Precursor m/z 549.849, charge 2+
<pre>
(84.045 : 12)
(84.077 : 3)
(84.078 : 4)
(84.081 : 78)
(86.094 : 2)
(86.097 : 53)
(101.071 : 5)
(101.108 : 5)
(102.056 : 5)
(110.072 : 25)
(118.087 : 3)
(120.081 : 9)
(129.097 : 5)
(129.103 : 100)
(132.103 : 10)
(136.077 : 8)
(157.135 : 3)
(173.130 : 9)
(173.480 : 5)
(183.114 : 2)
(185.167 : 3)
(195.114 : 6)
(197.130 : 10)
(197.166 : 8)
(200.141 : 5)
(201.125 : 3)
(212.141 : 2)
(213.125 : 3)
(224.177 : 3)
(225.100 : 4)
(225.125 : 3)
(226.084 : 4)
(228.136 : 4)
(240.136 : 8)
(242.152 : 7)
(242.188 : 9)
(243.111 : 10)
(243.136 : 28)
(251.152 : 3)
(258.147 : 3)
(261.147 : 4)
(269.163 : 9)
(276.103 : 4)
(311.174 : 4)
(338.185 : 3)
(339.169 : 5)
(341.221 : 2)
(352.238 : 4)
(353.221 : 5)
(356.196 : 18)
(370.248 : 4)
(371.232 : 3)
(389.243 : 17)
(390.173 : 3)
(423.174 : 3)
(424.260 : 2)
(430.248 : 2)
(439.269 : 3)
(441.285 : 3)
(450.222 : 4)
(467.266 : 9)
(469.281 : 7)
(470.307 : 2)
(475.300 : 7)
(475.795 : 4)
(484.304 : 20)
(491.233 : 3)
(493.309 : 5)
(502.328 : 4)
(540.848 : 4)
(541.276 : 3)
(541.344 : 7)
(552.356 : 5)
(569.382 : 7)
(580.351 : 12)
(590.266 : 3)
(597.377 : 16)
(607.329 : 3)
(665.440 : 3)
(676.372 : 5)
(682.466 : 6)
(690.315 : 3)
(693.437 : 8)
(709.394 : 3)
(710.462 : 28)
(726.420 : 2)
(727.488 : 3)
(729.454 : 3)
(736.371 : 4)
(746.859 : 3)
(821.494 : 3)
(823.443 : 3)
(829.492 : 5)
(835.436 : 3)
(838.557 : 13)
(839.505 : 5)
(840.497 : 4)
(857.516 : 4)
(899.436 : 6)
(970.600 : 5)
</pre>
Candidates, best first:
- KLQNIIKEL - 99%
Modifications: none
Matched intensity: 54%
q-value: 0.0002
Organism: Homo sapiens
Stretches of unproven order: N4-I5
Identified fragments: imm(E-H2O) (84.045), imm(K-NH3) (84.081), imm(L/I) (86.097), imm(Q) (101.071), a(1) (101.108), imm(E) (102.056), y(1) (132.103), b(2)-H2O (224.177), b(2) (242.188), y(2)-H2O (243.136), y(2) (261.147), NII internal (341.221), b(3)-H2O (352.238), b(3)-NH3 (353.221), LQN internal (356.196), b(3) (370.248), y(3)-H2O (371.232), y(3) (389.243), b(4)-NH3 (467.266), LQNI internal (469.281), b(8)-H2O++ (475.300), b(8)-NH3++ (475.795), b(8)++ (484.304), y(4) (502.328), prec-H2O++ (540.848), prec-NH3++ (541.344), a(5) (569.382), b(5)-NH3 (580.351), b(5) (597.377), a(6) (682.466), b(6)-NH3 (693.437), b(6) (710.462), y(6) (729.454), b(7) (838.557), y(7)-H2O (839.505), y(7)-NH3 (840.497), y(7) (857.516), y(8) (970.600)

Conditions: The sample comes from Homo sapiens. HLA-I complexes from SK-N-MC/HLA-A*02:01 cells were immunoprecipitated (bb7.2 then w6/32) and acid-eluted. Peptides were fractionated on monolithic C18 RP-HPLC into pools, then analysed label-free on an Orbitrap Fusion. Sample conditions: run type: fraction series; strain: SK-N-MC expressing HLA-A*02:01; material: cells; health: Ewing sarcoma; treatment: interferon gamma; dose: 100 IU/mL; time: 24 h; extract: HLA class I peptides (bb7.2 immunoprecipitation); fraction: 5. The peptides were analyzed without enzymatic digestion. The mass spectrometer used was Orbitrap Fusion, with HCD as the fragmentation method.